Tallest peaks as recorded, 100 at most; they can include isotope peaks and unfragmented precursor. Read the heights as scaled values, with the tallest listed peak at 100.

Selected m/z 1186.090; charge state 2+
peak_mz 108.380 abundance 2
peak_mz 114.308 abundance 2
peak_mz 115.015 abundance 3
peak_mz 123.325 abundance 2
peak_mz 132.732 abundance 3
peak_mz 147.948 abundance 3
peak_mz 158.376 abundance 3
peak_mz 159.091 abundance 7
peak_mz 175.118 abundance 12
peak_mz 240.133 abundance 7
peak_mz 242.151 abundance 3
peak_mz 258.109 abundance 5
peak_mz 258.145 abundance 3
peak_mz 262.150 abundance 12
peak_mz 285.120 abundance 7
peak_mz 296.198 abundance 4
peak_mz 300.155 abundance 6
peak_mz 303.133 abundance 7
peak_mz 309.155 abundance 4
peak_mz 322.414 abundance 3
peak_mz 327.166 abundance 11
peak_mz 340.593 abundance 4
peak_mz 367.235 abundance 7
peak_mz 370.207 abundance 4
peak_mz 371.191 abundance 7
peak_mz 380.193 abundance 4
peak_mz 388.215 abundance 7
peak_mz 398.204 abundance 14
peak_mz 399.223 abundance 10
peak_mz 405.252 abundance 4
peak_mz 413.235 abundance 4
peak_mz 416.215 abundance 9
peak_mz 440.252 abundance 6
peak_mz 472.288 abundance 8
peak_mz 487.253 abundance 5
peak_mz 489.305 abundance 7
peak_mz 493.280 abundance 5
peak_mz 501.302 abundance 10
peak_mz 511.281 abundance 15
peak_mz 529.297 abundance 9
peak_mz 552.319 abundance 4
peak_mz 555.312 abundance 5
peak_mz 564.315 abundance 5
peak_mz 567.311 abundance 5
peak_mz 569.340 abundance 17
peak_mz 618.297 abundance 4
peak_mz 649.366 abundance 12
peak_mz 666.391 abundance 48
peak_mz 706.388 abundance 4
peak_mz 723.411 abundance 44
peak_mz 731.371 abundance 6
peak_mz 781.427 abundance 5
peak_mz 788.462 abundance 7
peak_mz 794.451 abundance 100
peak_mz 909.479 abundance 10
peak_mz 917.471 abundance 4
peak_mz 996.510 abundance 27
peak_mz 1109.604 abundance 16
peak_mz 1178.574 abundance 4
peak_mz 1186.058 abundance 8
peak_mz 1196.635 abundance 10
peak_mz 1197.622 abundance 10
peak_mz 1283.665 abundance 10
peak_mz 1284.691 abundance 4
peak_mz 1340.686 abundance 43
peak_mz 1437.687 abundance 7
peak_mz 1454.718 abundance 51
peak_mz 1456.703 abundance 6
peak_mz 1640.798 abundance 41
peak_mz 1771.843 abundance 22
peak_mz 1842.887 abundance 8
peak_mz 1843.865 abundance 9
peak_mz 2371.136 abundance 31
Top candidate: ASGSLLAMWNGSSLSDAGPPPISR
Estimated confidence: 0.99
Runners-up: none
Calculated monoisotopic mass: 2370.1638 Da; Backbone bonds with an ion: 19 of 23; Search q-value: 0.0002; Observed mass: 2370.165 Da
Assigned peaks:
- y8, 794.451
- y15, 1454.718
- y6, 666.391
- y7, 723.411
- y14, 1340.686
- y16, 1640.798
- y10, 996.510
- y17, 1771.843
- y5, 569.340
- y11, 1109.604
- b6-H2O, 511.281
- b5-H2O, 398.204
- y1, 175.118
- y6-NH3, 649.366
- y2, 262.150
- y13, 1283.665
- a6, 501.302
- y12, 1196.635
- y9, 909.479
- b5, 416.215
- b6, 529.297
- y4, 472.288
- y18, 1842.887
- immonium W, 159.091
- b4-H2O, 285.120
- b4, 303.133
- internal GSL-H2O, 240.133
- y15-NH3, 1437.687
- b8, 731.371
- internal PPPI, 405.252
- y5-NH3, 552.319
- b9, 917.471
- y7-NH3, 706.388
- internal GSL, 258.145

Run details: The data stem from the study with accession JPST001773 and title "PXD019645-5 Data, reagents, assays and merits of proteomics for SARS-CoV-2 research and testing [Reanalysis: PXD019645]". The protease used was trypsin. Which instrument? Orbitrap Fusion Lumos.